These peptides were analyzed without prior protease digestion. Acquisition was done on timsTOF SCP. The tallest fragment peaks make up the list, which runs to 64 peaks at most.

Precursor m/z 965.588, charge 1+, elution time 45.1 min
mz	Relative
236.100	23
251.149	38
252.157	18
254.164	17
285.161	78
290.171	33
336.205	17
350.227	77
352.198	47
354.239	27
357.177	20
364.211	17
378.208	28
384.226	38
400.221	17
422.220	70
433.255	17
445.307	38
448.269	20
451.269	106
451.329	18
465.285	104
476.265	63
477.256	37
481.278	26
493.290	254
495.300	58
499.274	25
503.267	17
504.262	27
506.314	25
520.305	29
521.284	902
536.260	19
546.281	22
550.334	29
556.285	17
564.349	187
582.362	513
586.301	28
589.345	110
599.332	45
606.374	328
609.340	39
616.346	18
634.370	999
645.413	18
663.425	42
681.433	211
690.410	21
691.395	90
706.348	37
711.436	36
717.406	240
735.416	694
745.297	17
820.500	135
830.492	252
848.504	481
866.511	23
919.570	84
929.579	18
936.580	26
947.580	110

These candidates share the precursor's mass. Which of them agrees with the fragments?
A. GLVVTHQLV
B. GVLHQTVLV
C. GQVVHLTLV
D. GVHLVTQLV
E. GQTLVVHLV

Answer: C, GQVVHLTLV. The matched b and y ions number 2 for A, 2 for B, 9 for C, 3 for D and 4 for E.

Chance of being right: 99%
Peaks accounted for:
m/z 251.149: int HL
m/z 285.161: b3
m/z 336.205: int VVH
m/z 352.198: int HLT
m/z 384.226: b4
m/z 445.307: y4
m/z 451.269: int VHLT
m/z 465.285: int HLTL
m/z 493.290: a5
m/z 503.267: b5-H2O
m/z 504.262: b5-NH3
m/z 521.284: b5
m/z 564.349: y5-H2O
m/z 582.362: y5
m/z 606.374: a6
m/z 634.370: b6
m/z 663.425: y6-H2O
m/z 681.433: y6
m/z 717.406: b7-H2O
m/z 735.416: b7
m/z 820.500: a8
m/z 830.492: b8-H2O
m/z 848.504: b8
m/z 947.580: precursor-H2O